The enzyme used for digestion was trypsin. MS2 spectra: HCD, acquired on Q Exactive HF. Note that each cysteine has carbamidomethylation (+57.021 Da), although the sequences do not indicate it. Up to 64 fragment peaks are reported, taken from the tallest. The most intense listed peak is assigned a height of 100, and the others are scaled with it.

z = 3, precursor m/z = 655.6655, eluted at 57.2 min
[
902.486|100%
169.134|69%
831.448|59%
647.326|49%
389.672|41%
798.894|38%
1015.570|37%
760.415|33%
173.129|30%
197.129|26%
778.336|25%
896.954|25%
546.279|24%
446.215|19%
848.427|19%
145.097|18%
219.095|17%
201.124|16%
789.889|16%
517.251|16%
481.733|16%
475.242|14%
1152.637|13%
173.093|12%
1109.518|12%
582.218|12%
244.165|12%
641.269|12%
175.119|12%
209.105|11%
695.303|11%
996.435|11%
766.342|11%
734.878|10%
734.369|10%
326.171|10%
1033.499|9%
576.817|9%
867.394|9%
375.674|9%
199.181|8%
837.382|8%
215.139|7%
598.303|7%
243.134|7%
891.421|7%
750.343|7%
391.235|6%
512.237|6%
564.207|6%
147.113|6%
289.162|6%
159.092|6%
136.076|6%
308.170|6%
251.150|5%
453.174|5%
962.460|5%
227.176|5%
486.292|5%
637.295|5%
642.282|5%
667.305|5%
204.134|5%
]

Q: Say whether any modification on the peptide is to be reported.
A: No modifications to list.

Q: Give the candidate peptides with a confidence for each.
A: ATPVEGEEHLAALTAWNR
Chance of being right: 99%

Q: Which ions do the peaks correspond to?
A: 145.097 is a2 | 159.092 is immonium W | 169.134 is int PV-CO | 173.093 is b2 | 175.119 is y1 | 197.129 is int PV | 215.139 is int LT | 251.150 is int HL | 289.162 is y2 | 326.171 is int PVE | 453.174 is int GEEH | 475.242 is y3 | 512.237 is int PVEGE | 546.279 is y4 | 576.817 is y10(2+) | 598.303 is y16(3+) | 647.326 is y5 | 734.369 is y13(2+) | 760.415 is y6 | 789.889 is y14-H2O(2+) | 798.894 is y14(2+) | 831.448 is y7 | 848.427 is y15(2+) | 896.954 is y16(2+) | 902.486 is y8 | 1015.570 is y9 | 1152.637 is y10